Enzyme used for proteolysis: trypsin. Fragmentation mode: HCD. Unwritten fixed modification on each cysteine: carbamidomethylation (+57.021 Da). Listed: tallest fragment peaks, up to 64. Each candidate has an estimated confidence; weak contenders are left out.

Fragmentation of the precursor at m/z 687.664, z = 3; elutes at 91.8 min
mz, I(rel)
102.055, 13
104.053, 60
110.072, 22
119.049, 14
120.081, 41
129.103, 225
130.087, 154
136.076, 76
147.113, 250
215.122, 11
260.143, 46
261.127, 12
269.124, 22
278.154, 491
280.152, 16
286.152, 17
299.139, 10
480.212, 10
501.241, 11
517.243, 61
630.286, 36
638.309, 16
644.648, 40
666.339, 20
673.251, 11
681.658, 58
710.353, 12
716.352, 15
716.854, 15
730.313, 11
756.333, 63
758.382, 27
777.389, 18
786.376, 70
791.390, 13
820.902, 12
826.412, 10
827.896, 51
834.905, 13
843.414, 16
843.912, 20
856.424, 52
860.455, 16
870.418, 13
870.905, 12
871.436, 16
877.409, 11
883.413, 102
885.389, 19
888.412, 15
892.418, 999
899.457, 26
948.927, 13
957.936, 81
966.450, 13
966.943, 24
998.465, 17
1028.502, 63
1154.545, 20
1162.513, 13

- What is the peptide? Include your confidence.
  ERTNEGVIEFRSYSDMK (prob. 0.99)

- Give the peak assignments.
  * 147.113 = y1
* 278.154 = y2
* 480.212 = y4
* 730.313 = y6
* 517.243 = y8²⁺
* 1162.513 = y9
* 638.309 = y10²⁺
* 716.352 = y12²⁺
* 888.412 = y15²⁺
* 644.648 = y16³⁺
* 286.152 = b2
* 501.241 = b4
* 630.286 = b5
* 786.376 = b7
* 899.457 = b8
* 1028.502 = b9
* 666.339 = b11²⁺
* 791.390 = b13²⁺
* 834.905 = b14²⁺
* 892.418 = b15²⁺
* 957.936 = b16²⁺
* 129.103 = y1-H2O
* 130.087 = y1-NH3
* 260.143 = y2-H2O
* 261.127 = y2-NH3
* 269.124 = b2-NH3
* 883.413 = b15-H2O²⁺
* 948.927 = b16-H2O²⁺
* 102.055 = a1
* 758.382 = a7
* 681.658 = precursor-H2O³⁺
* 104.053 = immonium M
* 120.081 = immonium F
* 136.076 = immonium Y
* 716.854 = y12²⁺ isotope